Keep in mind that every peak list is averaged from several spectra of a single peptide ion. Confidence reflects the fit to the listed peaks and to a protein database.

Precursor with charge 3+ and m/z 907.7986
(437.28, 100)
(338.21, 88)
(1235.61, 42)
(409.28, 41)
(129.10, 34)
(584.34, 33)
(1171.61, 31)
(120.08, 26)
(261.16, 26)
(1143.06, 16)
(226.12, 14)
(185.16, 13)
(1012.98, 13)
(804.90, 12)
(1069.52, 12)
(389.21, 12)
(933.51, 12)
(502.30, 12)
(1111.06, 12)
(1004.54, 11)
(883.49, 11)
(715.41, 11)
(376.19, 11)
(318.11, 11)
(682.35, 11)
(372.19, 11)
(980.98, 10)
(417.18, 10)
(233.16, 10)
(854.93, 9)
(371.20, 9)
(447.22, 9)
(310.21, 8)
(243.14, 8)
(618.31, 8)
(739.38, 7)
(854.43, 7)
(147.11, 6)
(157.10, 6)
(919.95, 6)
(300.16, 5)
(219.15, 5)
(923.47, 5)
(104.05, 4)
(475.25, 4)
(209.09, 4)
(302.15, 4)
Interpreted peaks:
147.11 → y1
261.16 → y2
389.21 → y3
502.30 → y4
715.41 → y7
1235.61 → y11
618.31 → y11++
682.35 → y12++
739.38 → y13++
804.90 → y14++
854.43 → y15++
919.95 → y16++
1012.98 → y18++
1069.52 → y19++
1143.06 → y20++
338.21 → b3
437.28 → b4
584.34 → b5
883.49 → b8
129.10 → y1-H2O
243.14 → y2-H2O
371.20 → y3-H2O
372.19 → y3-NH3
1171.61 → y11-CH4SO
980.98 → y18-CH4SO++
1111.06 → y20-CH4SO++
310.21 → a3
409.28 → a4
157.10 → int(GV)
300.16 → int(LDA)
302.15 → int(AMV)
318.11 → int(DAM)
376.19 → int(FLD)
417.18 → int(DAMV)
447.22 → int(FLDA)
475.25 → int(VFLD)
104.05 → immonium M
120.08 → immonium F
854.93 → y15++ 13C
Possible peptides: {"Q[Gln->pyro-Glu]ILVFLDAMVMNKPEFM[Oxidation]GGVIQNK": 0.99}
Mods: cyclisation to pyroglutamate on Q1 and oxidation on M17 | Elemental formula: C123H197N29O34S3 | Calculated mass: 2720.3740 Da | Backbone bonds with an ion: 15 of 23 | Order not shown by the fragments: Q1-L3, D7-A8, P14-M17, G18-V20

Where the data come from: This one is from Escherichia coli. The fragments were produced by HCD.